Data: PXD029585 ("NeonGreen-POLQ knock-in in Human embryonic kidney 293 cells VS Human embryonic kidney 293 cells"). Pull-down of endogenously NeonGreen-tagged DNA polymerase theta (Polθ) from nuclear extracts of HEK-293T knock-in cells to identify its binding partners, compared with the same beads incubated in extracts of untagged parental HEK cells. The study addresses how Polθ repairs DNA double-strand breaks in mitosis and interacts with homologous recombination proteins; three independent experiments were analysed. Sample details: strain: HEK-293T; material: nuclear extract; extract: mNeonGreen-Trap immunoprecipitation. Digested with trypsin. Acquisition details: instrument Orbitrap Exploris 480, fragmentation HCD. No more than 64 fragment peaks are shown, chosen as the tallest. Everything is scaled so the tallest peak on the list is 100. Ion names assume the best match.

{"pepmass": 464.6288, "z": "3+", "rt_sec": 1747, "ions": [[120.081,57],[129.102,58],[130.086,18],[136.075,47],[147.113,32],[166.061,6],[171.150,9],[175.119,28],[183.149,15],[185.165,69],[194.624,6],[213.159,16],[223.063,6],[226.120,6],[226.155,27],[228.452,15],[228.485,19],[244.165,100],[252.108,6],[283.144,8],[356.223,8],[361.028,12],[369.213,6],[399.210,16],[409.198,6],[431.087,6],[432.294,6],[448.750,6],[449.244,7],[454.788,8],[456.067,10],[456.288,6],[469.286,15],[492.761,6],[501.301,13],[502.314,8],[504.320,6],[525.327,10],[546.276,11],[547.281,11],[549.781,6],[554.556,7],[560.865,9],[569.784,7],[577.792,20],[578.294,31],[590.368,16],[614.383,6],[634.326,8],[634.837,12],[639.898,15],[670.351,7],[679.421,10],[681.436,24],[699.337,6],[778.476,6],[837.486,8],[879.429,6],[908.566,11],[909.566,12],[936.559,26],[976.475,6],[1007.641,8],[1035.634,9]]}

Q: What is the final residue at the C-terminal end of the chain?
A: Lysine, i.e. K.

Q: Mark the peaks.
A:
| m/z | ion |
|---|---|
| 147.113 | y(1) +K |
| 244.165 | y(2) +P |
| 501.301 | y(5) +SAV |
| 614.383 | y(6) +L |
| 356.223 | y(7)(2+) +P |
| 590.368 | y(11)(2+) |
| 639.898 | y(12)(2+) +V |
| 213.159 | b(2) +LV |
| 456.288 | b(4) +SR |
| 681.436 | b(6) +PK |
| 525.327 | b(10)(2+) |
| 129.102 | y(1)-H2O |
| 130.086 | y(1)-NH3 |
| 226.155 | y(2)-H2O |
| 185.165 | a(2) |
| 369.213 | internal-PLSA |
| 469.286 | internal-SRPK |

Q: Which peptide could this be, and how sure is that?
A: LVSRPKPLSAVPK (near certain)

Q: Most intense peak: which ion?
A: Identity of m/z 244.165: y(2) - the last 2 residues (PK), charge 1+.

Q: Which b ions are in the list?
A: b2, b4, b6 and b10.